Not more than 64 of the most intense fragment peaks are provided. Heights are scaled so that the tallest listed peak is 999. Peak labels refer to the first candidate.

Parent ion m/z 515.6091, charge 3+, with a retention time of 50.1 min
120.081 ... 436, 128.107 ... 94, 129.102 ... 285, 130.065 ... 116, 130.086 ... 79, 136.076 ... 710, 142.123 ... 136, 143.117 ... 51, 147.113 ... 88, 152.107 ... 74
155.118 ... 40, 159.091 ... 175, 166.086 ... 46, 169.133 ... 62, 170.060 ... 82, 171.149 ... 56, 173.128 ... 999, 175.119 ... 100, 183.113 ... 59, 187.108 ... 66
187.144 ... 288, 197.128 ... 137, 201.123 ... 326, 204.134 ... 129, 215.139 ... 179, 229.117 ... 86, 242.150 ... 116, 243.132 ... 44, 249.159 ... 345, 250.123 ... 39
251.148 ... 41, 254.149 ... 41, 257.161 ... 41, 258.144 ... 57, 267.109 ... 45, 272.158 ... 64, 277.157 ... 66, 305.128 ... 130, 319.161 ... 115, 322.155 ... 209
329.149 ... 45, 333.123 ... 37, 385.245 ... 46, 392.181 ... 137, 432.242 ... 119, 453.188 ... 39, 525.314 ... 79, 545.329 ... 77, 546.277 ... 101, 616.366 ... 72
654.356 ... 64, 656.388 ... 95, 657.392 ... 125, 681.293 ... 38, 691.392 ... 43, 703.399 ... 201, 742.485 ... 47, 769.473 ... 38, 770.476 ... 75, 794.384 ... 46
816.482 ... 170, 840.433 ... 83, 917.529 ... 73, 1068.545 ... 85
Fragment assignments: 147.11 [y(1)], 525.31 [y(4)], 654.36 [y(5)], 840.43 [y(6)], 1068.55 [y(8)], 201.12 [b(2)], 129.10 [y(1)-H2O], 130.09 [y(1)-NH3], 257.16 [y(2)-H2O], 258.14 [y(2)-NH3], 183.11 [b(2)-H2O], 173.13 [a(2)], 392.18 [int YLD], 453.19 [int WEH], 136.08 [immonium Y], 159.09 [immonium W]
Candidate: TVYLDLWEHLQK
Confidence: high, 95%
Chemical formula: C73H109N17O20
Monoisotopic mass: 1543.8035 Da
Protein: Aminopeptidase N (Anpep, P97449)
Species: Mus musculus
Order not shown by the fragments: T1-V2, Y3-L4, D5-L6, H9-Q11

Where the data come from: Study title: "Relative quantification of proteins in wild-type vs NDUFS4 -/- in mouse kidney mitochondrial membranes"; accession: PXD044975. In terms of species, the sample is from Mus musculus. Sample conditions: material: kidney mitochondrial membranes; genotype: wild type; health: healthy; time: age 4-5 weeks. Protease for the digest: trypsin. Data were collected with HCD fragmentation on Q Exactive HF.